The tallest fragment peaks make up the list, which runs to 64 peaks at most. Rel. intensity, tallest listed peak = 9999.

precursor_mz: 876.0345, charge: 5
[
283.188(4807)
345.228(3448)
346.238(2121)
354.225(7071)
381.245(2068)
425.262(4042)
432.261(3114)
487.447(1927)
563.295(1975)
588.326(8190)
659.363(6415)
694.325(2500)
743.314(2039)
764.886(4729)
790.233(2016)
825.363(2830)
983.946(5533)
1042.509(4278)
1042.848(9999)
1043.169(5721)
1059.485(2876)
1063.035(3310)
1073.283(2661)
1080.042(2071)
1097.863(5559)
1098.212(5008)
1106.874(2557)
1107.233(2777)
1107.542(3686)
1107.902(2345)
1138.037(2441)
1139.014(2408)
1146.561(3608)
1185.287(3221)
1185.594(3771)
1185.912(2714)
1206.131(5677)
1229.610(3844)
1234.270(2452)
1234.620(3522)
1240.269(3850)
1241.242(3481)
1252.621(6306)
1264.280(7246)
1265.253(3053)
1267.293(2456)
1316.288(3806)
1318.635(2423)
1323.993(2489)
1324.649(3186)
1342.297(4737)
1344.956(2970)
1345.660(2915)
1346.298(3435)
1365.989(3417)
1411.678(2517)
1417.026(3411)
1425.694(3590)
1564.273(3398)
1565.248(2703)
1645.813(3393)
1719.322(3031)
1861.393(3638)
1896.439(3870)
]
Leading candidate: KHAAYAWPFYKPVDVEALGLHDYC(+57.02)DIIKHPMDM(+15.99)STIK (low, 55%); KHAAYAWPFYKPVDVEALGLHDYC(+57.02)DIIKHPM(+15.99)DMSTIK (very low, 30%)
Protein: Bromodomain-containing protein 4 (BRD4, O60885)
Protein positions: 368-404
Measured neutral mass: 4375.136 Da
Interpreted peaks under the best match: 1042.848 z(27)+++ 13C; 588.326 c(5)+; 354.225 c(3)+; 659.363 c(6)+; 1252.621 c(10)+; 1206.131 c(21)++; 983.946 z(16)++; 283.188 c(2)+; 764.886 z(13)++; 1042.509 z(27)+++; 425.262 c(4)+; 1240.269 z(31)+++; 1229.610 z(21)++; 345.228 z(3)+; 432.261 z(4)+; 1344.956 c(34)+++; 1059.485 z(9)+; 825.363 z(7)+; 694.325 z(6)+

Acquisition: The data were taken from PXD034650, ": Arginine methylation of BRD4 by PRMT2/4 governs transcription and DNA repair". Species: Homo sapiens. Recorded for this sample: strain: HEK293T; material: Myc-BRD4 immunoprecipitate gel band; genotype: overexpression of Myc-BRD4. The protease used was trypsin. Recorded with ETD fragmentation (instrument: Orbitrap Fusion Lumos).